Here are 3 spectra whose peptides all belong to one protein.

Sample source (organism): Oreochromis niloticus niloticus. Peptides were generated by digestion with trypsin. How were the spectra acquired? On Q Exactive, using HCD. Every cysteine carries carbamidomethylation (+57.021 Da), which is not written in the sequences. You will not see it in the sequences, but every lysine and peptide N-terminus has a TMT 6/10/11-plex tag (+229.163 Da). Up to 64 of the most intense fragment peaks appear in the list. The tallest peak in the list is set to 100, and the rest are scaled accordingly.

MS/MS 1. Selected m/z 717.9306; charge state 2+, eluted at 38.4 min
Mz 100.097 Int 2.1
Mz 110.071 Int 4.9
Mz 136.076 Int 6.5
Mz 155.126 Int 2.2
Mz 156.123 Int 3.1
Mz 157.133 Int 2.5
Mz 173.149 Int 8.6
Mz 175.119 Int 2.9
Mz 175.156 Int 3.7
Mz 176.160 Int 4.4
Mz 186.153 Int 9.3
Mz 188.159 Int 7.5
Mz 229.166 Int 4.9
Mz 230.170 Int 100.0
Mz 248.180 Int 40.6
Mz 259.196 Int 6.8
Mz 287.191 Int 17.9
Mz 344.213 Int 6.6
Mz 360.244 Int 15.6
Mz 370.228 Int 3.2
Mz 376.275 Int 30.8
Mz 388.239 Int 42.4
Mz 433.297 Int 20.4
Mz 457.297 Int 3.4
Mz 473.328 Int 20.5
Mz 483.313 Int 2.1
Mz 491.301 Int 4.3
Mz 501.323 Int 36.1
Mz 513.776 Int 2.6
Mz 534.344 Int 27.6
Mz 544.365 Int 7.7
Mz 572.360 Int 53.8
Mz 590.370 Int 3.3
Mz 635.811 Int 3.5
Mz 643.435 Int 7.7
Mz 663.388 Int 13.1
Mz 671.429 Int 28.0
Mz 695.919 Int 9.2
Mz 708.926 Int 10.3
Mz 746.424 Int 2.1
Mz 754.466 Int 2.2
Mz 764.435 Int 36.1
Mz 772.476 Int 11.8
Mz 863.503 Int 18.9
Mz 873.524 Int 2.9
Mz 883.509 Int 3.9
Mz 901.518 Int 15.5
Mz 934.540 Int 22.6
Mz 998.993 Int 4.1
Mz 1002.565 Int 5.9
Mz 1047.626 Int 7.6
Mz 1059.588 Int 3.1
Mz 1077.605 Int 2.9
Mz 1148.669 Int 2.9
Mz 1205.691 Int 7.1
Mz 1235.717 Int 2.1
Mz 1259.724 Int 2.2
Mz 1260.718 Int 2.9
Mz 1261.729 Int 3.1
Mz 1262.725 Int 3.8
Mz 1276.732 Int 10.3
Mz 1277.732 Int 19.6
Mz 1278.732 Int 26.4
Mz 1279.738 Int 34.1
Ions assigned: 376.28 is y(1); 433.30 is y(2); 534.34 is y(3); 663.39 is y(4); 764.44 is y(5); 863.50 is y(6); 934.54 is y(7); 1047.63 is y(8); 1148.67 is y(9); 287.19 is b(1); 388.24 is b(2); 501.32 is b(3); 572.36 is b(4); 671.43 is b(5); 772.48 is b(6); 901.52 is b(7); 1002.57 is b(8); 1059.59 is b(9); 746.42 is y(5)-H2O; 370.23 is b(2)-H2O; 483.31 is b(3)-H2O; 754.47 is b(6)-H2O; 883.51 is b(7)-H2O; 259.20 is a(1); 360.24 is a(2); 473.33 is a(3); 544.37 is a(4); 643.44 is a(5); 873.52 is a(7); 708.93 is precursor-H2O²⁺; 230.17 is cleaved tag
First choice: GTIAVTETGK [99%]

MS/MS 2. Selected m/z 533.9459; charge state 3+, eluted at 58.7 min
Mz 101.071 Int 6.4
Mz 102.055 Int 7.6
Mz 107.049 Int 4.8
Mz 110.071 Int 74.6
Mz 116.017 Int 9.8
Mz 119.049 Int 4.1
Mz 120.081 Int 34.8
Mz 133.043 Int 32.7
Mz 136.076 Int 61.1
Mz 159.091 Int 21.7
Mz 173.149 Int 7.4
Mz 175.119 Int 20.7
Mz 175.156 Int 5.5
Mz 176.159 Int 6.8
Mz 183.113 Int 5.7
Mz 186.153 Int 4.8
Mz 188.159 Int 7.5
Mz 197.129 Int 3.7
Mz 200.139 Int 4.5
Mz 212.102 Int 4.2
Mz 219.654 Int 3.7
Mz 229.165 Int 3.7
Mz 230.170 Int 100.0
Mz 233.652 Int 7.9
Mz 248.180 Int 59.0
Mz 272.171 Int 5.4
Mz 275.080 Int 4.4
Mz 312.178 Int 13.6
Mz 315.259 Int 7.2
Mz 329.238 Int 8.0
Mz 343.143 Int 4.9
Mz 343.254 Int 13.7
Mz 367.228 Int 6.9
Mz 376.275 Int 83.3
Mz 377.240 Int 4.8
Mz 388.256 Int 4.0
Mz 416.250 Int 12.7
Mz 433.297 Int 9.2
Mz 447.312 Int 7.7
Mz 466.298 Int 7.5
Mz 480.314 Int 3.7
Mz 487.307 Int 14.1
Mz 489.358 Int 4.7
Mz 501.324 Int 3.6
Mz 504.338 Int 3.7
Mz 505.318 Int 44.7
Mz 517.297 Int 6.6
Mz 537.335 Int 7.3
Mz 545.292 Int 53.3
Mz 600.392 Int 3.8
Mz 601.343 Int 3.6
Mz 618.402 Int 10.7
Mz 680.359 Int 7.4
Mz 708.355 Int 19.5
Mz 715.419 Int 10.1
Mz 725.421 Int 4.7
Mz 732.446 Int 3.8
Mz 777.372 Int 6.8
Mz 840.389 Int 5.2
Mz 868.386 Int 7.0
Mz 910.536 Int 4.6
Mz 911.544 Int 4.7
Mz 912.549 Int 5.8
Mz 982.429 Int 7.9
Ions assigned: 376.28 is y(1); 505.32 is y(2); 618.40 is y(3); 732.45 is y(4); 416.25 is b(1); 545.29 is b(2); 708.36 is b(3); 868.39 is b(4); 982.43 is b(5); 487.31 is y(2)-H2O; 600.39 is y(3)-H2O; 715.42 is y(4)-NH3; 388.26 is a(1); 517.30 is a(2); 680.36 is a(3); 840.39 is a(4); 102.06 is imm. E; 133.04 is imm. C(cam); 136.08 is imm. Y; 159.09 is imm. W; 230.17 is cleaved tag
First choice: WEYCNLEK [99%]

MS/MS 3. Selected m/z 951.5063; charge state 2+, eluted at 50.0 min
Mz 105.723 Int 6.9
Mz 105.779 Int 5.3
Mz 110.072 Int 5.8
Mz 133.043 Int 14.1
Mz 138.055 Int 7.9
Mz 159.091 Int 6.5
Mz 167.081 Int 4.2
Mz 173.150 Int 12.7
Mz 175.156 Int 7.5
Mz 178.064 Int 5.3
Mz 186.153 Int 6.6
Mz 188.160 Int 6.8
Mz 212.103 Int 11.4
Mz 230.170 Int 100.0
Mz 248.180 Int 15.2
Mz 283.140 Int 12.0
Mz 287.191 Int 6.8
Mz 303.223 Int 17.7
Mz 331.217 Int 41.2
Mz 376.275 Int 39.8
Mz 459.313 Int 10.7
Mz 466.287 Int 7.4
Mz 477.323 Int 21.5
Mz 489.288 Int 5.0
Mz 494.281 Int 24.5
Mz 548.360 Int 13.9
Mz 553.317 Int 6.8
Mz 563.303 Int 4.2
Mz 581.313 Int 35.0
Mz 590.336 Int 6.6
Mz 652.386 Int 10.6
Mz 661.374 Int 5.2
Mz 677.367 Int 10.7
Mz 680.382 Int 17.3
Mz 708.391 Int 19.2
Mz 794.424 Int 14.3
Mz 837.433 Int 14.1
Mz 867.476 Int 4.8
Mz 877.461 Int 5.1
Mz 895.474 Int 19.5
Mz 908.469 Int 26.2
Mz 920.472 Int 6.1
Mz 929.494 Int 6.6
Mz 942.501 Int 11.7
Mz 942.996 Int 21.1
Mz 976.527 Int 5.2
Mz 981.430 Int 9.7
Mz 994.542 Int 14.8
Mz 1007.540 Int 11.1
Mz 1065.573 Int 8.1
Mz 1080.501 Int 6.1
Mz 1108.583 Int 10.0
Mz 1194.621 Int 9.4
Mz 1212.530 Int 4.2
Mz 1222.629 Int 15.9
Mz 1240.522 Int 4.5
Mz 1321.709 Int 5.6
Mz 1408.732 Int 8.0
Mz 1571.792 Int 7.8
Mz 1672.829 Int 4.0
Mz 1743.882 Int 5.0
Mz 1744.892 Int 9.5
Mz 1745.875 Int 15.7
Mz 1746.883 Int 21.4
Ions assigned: 376.28 is y(1); 477.32 is y(2); 548.36 is y(3); 708.39 is y(4); 837.43 is y(5); 908.47 is y(6); 1007.54 is y(7); 1108.58 is y(8); 1222.63 is y(9); 1321.71 is y(10); 1408.73 is y(11); 1571.79 is y(12); 331.22 is b(1); 494.28 is b(2); 581.31 is b(3); 680.38 is b(4); 794.42 is b(5); 895.47 is b(6); 994.54 is b(7); 1065.57 is b(8); 1194.62 is b(9); 459.31 is y(2)-H2O; 563.30 is b(3)-H2O; 877.46 is b(6)-H2O; 976.53 is b(7)-H2O; 303.22 is a(1); 466.29 is a(2); 553.32 is a(3); 652.39 is a(4); 867.48 is a(6); 942.50 is precursor-H2O²⁺; 943.00 is precursor-NH3²⁺; 133.04 is imm. C(cam); 230.17 is cleaved tag
First choice: TYSVNTVAECATK [99%]

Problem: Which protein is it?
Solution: Hepatocyte growth factor (LOC100702671, A0A669CCA6).

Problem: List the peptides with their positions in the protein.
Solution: TYSVNTVAECATK (41-53), GTIAVTETGK (456-465), WEYCNLEK (610-617).

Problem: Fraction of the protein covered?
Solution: In residues: 31 of 972, or 3%.